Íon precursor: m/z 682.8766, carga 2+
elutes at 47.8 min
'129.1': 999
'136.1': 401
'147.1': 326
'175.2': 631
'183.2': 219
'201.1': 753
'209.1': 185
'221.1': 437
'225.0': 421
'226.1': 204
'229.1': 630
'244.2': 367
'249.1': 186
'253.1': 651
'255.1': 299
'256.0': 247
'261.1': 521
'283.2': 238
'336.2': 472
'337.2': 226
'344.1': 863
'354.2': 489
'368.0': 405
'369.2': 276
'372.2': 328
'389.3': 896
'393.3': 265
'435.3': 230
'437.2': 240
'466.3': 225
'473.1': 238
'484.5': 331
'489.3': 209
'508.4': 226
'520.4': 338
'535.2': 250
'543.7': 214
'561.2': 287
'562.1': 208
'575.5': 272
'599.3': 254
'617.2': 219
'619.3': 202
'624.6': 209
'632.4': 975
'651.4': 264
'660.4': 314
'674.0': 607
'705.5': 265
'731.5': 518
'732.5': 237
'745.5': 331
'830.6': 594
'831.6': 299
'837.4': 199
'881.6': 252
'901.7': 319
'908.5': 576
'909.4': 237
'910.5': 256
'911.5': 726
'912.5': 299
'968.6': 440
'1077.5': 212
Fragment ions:
147.1 y1 +K
244.2 y2 +P
372.2 y3 +K
535.2 y4 +Y
632.4 y5 +P
745.5 y6 +L
908.5 y7 +Y
229.1 b2 +VE
344.1 b3 +D
830.6 b7
129.1 y1-H2O
354.2 y3-H2O
201.1 a2
674.0 precursor-H2O^2
136.1 immonium Y
831.6 b7 M+1
909.4 y7 M+1
Peptide: VEDIYLPYKPK - 0.99
Formula: C66H101N13O18 | Calculated mass: 1363.7388 Da | Matched intensity: 38% | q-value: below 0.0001 | Measured neutral mass: 1363.739 Da | Order taken from the database: V1-E2

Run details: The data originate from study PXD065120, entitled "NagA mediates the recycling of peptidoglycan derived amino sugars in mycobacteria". Species: Mycolicibacterium smegmatis. Proteins were proteolysed with trypsin. Instrument used: Orbitrap Fusion. Fragment m/z values are accurate only to about 0.5.